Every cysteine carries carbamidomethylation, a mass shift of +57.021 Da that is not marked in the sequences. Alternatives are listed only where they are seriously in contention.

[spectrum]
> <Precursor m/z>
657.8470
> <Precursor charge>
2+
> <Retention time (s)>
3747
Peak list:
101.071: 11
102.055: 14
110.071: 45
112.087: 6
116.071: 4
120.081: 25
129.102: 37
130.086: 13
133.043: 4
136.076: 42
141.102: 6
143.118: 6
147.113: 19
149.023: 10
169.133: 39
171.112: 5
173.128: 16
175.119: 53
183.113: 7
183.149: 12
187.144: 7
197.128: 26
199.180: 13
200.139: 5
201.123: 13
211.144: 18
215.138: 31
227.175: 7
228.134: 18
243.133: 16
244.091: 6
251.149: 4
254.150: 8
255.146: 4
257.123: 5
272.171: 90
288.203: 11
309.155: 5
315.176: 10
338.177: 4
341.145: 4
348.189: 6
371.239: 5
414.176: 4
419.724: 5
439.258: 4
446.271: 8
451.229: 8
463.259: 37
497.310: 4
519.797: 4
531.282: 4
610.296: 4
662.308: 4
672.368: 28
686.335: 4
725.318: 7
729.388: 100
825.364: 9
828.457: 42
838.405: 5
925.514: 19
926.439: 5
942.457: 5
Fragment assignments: 272.171 (y(2)) | 175.119 (y(1)) | 215.138 (a(2)) | 243.133 (b(2)) | 102.055 (a(1)) | 112.087 (Imm-R-NH3) | 942.457 (y(8)-NH3) | 255.146 (y(2)-NH3) | 439.258 (b(4)-H2O)
Possible peptides:
* ELLTLDDKDPR | 90%
Mods: none
Theoretical neutral mass: 1313.6827 Da
Backbone bonds with an ion: 3 of 10
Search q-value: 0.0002
Source protein: Small ribosomal subunit protein uS4 (G4VTQ8)
Residues the ladder does not order: E1-L2, L3-D9

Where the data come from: This one is from Schistosoma mansoni. Conditions of this sample: material: male posterior third (back end); time: adult, 45 days after mouse infection; sex: male. The peptides result from digestion with trypsin.